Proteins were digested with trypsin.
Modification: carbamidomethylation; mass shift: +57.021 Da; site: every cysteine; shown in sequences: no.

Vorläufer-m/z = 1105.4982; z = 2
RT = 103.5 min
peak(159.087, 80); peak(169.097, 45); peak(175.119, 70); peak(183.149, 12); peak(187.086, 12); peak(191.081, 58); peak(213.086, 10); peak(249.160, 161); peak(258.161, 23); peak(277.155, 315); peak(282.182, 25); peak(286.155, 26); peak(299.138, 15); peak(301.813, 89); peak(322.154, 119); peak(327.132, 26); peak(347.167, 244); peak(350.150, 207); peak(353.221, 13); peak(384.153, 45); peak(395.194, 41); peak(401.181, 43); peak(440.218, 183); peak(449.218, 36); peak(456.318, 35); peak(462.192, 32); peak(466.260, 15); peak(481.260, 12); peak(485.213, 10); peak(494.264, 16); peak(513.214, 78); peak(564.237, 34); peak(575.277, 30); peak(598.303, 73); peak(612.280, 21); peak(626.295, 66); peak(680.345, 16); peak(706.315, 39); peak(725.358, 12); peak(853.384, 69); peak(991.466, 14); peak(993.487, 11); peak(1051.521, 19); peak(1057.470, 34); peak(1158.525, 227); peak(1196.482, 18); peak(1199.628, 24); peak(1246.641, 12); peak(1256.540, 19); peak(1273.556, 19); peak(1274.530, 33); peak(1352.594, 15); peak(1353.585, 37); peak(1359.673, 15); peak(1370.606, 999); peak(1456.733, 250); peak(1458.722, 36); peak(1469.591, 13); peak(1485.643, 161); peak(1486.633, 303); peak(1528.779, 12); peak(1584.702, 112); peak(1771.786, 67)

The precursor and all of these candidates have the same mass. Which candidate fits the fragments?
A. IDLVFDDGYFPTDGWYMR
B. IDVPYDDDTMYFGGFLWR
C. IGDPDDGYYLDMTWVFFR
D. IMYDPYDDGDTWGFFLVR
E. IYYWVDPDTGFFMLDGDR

Option E. Number of matched b and y ions: 1 for A, 1 for B, 1 for C, 1 for D and 16 for E.

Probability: 99%
Fragment annotation: 175.119 is y1, 347.167 is y3, 462.192 is y4, 575.277 is y5, 706.315 is y6, 853.384 is y7, 1057.470 is y9, 1158.525 is y10, 1273.556 is y11, 1370.606 is y12, 1485.643 is y13, 1584.702 is y14, 277.155 is b2, 440.218 is b3, 626.295 is b4, 725.358 is b5, 1256.540 is y11-17, 1352.594 is y12-18, 1353.585 is y12-17, 249.160 is a2, 598.303 is a4, 213.086 is int DP, 258.161 is int WV-28, 286.155 is int WV, 299.138 is int YY-28, 322.154 is int YW-28, 327.132 is int YY, 350.150 is int YW, 401.181 is int WVD, 449.218 is int YWV, 513.214 is int YYW, 612.280 is int YYWV